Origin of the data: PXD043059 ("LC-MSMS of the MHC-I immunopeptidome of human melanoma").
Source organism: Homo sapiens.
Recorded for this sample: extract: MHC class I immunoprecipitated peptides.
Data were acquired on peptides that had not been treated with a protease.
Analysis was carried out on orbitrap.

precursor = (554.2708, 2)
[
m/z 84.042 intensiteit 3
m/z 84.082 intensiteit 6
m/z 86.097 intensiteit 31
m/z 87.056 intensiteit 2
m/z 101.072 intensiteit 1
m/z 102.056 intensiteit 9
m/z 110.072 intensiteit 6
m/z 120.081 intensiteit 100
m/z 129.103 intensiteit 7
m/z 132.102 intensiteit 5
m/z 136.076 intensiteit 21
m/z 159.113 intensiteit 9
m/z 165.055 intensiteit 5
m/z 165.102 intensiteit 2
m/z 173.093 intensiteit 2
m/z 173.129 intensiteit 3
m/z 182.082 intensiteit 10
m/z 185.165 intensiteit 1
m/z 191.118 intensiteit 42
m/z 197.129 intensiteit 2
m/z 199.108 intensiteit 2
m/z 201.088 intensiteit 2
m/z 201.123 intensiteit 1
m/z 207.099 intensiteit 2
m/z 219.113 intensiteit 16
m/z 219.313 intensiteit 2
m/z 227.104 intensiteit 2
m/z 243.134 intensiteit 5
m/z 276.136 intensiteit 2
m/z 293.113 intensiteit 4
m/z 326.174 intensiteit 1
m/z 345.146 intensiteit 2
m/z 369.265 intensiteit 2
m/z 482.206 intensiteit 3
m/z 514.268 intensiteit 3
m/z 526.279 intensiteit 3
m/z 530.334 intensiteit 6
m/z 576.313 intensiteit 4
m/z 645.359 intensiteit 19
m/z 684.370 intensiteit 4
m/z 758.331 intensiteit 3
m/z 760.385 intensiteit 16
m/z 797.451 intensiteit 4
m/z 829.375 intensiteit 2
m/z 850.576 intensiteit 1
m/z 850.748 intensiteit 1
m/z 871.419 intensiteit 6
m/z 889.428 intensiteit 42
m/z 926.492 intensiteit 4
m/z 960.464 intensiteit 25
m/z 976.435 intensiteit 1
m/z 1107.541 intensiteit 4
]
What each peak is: y1 at 132.102 | y4 at 530.334 | y5 at 645.359 | y6 at 760.385 | y7 at 889.428 | y8 at 960.464 | b2 at 219.113 | b8 at 976.435 | y2-18 at 243.134 | y7-18 at 871.419 | a2 at 191.118 | p at 1107.541 | internal AE-28 at 173.093 | internal AE at 201.088 | immonium L/I at 86.097 | immonium E at 102.056 | immonium F at 120.081
Proposed peptide: FAEDDRIEL - 99%
Mods: none
Formula: C48H74N12O18
Monoisotopic mass: 1106.5244 Da
Bond coverage: 6 of 8
From protein: Meiosis-specific nuclear structural protein 1 (MNS1, Q8NEH6)
Residues: 383-391
Taxon: Homo sapiens
Precursor neutral mass: 1106.527 Da
Residues whose order the peaks leave open: R6-E8